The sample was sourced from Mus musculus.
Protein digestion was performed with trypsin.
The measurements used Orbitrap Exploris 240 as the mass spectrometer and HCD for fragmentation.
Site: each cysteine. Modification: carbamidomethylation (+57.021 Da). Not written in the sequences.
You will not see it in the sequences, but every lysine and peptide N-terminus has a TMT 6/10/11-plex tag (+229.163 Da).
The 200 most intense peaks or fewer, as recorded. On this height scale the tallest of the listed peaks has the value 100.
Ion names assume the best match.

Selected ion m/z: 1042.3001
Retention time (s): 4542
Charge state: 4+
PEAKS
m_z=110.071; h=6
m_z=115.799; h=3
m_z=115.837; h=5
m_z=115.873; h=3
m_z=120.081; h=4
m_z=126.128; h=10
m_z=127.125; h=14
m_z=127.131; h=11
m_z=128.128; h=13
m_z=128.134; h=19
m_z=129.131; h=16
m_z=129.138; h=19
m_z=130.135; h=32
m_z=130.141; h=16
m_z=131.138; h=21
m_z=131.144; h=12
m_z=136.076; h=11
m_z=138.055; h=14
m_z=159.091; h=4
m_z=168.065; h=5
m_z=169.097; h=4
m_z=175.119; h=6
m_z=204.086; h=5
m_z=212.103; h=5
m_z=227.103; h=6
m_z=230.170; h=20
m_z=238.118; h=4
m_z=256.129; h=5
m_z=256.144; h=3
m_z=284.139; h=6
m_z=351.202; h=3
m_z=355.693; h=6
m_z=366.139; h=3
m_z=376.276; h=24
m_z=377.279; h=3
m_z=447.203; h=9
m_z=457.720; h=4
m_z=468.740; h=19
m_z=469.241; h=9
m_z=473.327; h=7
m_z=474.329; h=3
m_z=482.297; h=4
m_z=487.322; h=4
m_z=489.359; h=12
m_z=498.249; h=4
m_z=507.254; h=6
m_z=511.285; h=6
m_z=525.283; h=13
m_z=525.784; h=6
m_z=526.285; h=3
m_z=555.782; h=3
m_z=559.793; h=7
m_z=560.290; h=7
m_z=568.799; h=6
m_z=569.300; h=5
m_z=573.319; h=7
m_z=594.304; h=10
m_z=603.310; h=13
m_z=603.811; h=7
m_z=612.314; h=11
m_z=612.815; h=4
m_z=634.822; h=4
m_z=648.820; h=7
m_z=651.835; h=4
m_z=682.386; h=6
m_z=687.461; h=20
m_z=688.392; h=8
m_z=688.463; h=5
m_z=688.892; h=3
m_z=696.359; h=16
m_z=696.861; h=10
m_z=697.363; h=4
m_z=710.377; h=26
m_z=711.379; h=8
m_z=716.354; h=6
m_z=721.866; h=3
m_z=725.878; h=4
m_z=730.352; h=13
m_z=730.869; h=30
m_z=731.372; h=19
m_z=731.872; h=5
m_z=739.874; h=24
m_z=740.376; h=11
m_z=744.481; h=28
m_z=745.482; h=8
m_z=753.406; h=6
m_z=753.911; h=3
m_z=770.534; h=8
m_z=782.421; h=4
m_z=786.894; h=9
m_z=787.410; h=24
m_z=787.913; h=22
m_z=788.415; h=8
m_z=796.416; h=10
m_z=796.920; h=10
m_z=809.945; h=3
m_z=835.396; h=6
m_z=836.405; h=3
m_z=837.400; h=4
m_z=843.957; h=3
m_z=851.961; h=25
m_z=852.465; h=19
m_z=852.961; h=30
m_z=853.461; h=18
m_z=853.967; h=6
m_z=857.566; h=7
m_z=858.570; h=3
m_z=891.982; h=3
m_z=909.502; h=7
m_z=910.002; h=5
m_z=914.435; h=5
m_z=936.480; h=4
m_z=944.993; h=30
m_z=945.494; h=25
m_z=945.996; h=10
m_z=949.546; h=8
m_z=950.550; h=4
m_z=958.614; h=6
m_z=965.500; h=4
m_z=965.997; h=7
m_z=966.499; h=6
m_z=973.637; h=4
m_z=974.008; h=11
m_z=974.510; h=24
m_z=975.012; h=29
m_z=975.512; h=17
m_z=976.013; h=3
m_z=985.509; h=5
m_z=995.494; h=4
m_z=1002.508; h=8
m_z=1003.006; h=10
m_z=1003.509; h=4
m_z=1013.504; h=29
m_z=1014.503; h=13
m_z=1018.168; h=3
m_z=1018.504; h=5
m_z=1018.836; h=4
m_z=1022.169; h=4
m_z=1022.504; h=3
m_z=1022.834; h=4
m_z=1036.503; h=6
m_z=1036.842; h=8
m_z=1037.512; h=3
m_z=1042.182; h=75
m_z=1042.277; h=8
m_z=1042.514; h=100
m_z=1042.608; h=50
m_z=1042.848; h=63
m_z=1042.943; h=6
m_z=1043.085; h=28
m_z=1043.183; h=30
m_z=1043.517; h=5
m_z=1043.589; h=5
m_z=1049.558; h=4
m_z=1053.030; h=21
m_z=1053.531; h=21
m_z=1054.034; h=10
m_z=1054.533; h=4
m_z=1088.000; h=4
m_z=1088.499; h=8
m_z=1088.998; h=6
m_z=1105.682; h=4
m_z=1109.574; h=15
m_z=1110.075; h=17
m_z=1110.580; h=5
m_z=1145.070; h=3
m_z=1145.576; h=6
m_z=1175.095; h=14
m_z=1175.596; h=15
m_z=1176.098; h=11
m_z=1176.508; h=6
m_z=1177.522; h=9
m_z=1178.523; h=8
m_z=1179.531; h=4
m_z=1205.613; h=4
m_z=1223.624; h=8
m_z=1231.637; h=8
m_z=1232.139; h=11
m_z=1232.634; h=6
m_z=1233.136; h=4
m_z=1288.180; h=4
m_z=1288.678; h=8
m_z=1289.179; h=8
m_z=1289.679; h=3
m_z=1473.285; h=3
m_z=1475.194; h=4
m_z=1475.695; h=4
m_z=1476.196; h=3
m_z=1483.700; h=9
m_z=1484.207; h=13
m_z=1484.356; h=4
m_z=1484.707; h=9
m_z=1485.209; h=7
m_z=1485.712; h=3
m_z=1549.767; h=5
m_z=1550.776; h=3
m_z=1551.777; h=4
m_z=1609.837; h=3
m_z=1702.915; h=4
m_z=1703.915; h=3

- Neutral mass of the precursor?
  That works out to 4165.171 Da: (m/z − 1.00728) × 4.

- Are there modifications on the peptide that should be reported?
  No modification to report.

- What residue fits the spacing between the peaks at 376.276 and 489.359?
  It works out to 113.083, which fits leucine or isoleucine (L/I) (residue mass 113.084).

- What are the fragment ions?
  376.276 y_1 +K | 489.359 y_2 +L | 973.637 y_6 | 487.322 y_6^2 | 688.392 y_10^2 | 1702.915 y_13 +PTE | 851.961 y_13^2 | 944.993 y_15^2 +GE | 1002.508 y_16^2 +D | 1053.030 y_17^2 +T | 1109.574 y_18^2 +L | 1175.095 y_19^2 +M | 1231.637 y_20^2 +I | 1288.180 y_21^2 +L | 573.319 b_4 | 710.377 b_5 +H | 355.693 b_5^2 | 936.480 b_7 +PE | 468.740 b_7^2 | 1049.558 b_8 +L | 525.283 b_8^2 | 568.799 b_9^2 +S | 1223.624 b_10 +S | 612.314 b_10^2 | 696.359 b_12^2 +PA | 739.874 b_13^2 +S | 796.416 b_14^2 +I | 852.961 b_15^2 +L | 909.502 b_16^2 +I | 559.793 b_9-H2O^2 | 560.290 b_9-NH3^2 | 1205.613 b_10-H2O | 603.310 b_10-H2O^2 | 651.835 b_11-H2O^2 | 730.869 b_13-H2O^2 | 787.410 b_14-H2O^2 | 843.957 b_15-H2O^2 | 682.386 a_5 | 169.097 internal PA | 227.103 internal PE | 238.118 internal SPA-H2O | 256.129 internal SPA | 482.297 internal PASIL | 110.071 H immonium | 230.170 cleaved tag | 126.128 tag reporter | 127.125 tag reporter | 127.131 tag reporter | 128.128 tag reporter | 128.134 tag reporter | 129.131 tag reporter | 129.138 tag reporter | 130.135 tag reporter | 130.141 tag reporter | 131.138 tag reporter | 131.144 tag reporter | 377.279 y_1 13C | 469.241 b_7^2 13C | 525.784 b_8^2 13C | 526.285 b_8^2 13C2 | 569.300 b_9^2 13C | 603.811 b_10-H2O^2 13C | 612.815 b_10^2 13C | 688.892 y_10^2 13C | 696.861 b_12^2 13C | 697.363 b_12^2 13C2 | 711.379 b_5 13C | 731.372 b_13-H2O^2 13C | 731.872 b_13-H2O^2 13C2 | 740.376 b_13^2 13C | 787.913 b_14-H2O^2 13C | 788.415 b_14-H2O^2 13C2 | 796.920 b_14^2 13C | 852.465 y_13^2 13C | 853.461 b_15^2 13C | 853.967 b_15^2 13C2 | 910.002 b_16^2 13C | 945.494 y_15^2 13C | 945.996 y_15^2 13C2 | 1003.006 y_16^2 13C | 1003.509 y_16^2 13C2 | 1053.531 y_17^2 13C | 1054.034 y_17^2 13C2 | 1054.533 y_17^2 13C3 | 1110.075 y_18^2 13C | 1110.580 y_18^2 13C2 | 1175.596 y_19^2 13C | 1176.098 y_19^2 13C2 | 1232.139 y_20^2 13C | 1232.634 y_20^2 13C2 | 1233.136 y_20^2 13C3 | 1288.678 y_21^2 13C | 1289.179 y_21^2 13C2 | 1289.679 y_21^2 13C3 | 1703.915 y_13 13C

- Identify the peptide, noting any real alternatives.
  AQGSHPELSSPASILIMLTDGEPTEGETDRSQILK, probability 99%

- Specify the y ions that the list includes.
  y1, y2, y6, y10, y13, y15, y16, y17, y18, y19, y20 and y21.

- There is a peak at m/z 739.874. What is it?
  The identity of the m/z 739.874 peak is b_13^2: the first 13 residues (AQGSHPELSSPAS), charge 2+.